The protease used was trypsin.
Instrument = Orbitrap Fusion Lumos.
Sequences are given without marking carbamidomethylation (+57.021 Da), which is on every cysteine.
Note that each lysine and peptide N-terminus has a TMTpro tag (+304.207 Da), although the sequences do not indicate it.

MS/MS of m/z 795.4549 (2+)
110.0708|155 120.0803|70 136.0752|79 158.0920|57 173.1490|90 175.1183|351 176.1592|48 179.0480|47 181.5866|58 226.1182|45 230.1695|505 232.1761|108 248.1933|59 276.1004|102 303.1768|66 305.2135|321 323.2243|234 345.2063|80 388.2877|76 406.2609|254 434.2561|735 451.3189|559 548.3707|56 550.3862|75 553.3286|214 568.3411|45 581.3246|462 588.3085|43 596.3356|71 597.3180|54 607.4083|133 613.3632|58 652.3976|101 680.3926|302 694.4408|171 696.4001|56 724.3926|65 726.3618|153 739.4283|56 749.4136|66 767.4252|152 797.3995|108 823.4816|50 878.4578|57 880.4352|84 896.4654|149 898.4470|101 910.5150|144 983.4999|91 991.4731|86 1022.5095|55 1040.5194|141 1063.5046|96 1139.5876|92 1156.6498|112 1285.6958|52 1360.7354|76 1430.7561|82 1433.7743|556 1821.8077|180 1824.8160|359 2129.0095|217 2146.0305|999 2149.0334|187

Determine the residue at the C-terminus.
It is lysine (K).

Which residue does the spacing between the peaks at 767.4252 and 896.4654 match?
Gap 129.0402: glutamate (E), residue mass 129.0426.

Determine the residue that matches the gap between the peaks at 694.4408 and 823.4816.
Gap of 129.0408 observed, consistent with residue mass 129.0426 for glutamate (E).

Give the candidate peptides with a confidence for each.
EFVSESGVK (0.99)

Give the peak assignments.
120.0803 -> F immonium; 305.2135 -> intact tag; 406.2609 -> a1; 434.2561 -> b1; 451.3189 -> y1; 550.3862 -> y2; 553.3286 -> a2; 581.3246 -> b2; 607.4083 -> y3; 652.3976 -> a3; 680.3926 -> b3; 694.4408 -> y4; 739.4283 -> a4; 749.4136 -> b4-H2O; 767.4252 -> b4; 823.4816 -> y5; 878.4578 -> b5-H2O; 896.4654 -> b5; 910.5150 -> y6; 983.4999 -> b6; 1022.5095 -> b7-H2O; 1040.5194 -> b7; 1139.5876 -> b8; 1156.6498 -> y8

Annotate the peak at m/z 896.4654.
What appears at m/z 896.4654 is b5, namely the first 5 residues (EFVSE), charge 1+.

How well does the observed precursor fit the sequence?
Referenced to the computed m/z of 795.4552, the error is -0.3 ppm.

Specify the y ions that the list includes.
y1, y2, y3, y4, y5, y6 and y8.